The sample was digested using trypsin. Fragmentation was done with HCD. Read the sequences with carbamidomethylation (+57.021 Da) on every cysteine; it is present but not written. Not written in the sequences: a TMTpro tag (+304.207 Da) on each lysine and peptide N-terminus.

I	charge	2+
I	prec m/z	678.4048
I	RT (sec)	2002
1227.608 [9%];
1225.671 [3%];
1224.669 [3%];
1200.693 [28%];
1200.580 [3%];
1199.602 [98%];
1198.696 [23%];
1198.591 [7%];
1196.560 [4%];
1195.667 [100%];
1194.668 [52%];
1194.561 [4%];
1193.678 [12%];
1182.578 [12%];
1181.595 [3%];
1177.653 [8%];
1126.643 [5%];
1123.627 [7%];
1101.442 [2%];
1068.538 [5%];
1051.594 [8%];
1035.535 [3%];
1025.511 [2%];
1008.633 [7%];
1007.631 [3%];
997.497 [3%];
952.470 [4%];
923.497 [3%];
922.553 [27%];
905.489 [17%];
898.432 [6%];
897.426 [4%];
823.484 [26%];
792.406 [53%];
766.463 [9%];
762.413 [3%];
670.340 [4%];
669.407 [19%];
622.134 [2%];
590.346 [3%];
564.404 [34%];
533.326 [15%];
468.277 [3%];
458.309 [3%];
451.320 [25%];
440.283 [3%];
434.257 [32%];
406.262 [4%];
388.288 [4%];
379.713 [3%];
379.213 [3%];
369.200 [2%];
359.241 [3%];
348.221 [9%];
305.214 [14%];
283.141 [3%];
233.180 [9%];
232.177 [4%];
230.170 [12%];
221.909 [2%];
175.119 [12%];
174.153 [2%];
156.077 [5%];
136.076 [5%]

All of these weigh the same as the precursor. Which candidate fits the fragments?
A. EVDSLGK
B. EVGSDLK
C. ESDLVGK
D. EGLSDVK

Option B: EVGSDLK.

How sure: 0.90
Fragment ions:
cleaved tag	305.214
a1	406.262
b1	434.257
y1	451.320
b2	533.326
y2	564.404
b3	590.346
y4	766.463
b5	792.406
y5	823.484
b6	905.489
y6	922.553